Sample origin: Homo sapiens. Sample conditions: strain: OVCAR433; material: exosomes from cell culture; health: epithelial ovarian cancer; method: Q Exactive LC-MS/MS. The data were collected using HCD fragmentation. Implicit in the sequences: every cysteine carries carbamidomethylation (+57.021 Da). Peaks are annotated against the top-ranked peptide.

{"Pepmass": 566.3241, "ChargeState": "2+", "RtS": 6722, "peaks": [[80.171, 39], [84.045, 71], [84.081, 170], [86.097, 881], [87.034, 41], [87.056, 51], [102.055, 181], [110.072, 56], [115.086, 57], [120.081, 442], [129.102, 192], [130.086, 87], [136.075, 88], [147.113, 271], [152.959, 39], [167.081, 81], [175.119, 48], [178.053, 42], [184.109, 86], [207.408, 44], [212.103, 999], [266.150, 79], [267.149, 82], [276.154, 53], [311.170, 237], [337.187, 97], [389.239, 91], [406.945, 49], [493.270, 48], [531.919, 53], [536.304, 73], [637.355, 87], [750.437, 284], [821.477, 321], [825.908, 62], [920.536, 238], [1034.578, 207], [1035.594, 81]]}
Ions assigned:
| m/z | ion |
|---|---|
| 212.103 | b2 |
| 86.097 | imm. L/I |
| 120.081 | imm. F |
| 821.477 | y7 |
| 750.437 | y6 |
| 147.113 | y1 |
| 920.536 | y8 |
| 311.170 | b3 |
| 1034.578 | y9 |
| 129.102 | y1-H2O |
| 102.055 | imm. E |
| 84.081 | imm. K-NH3 |
| 389.239 | y3 |
| 130.086 | y1-NH3 |
| 637.355 | y5 |
| 184.109 | a2 |
| 536.304 | y4 |
| 84.045 | imm. E-H2O |
| 276.154 | y2 |
| 87.056 | imm. N |
First choice: PNVALTFLEK
Confidence: 99%
Mods: none
Formula: C53H86N12O15
Monoisotopic mass: 1130.6336 Da
Error: +0.1 ppm
Bonds covered: 9 of 9
From protein: 26S proteasome non-ATPase regulatory subunit 13 (PSMD13, Q9UNM6)
Location: 90-99
Protein's organism: Homo sapiens
Residues the ladder does not order: none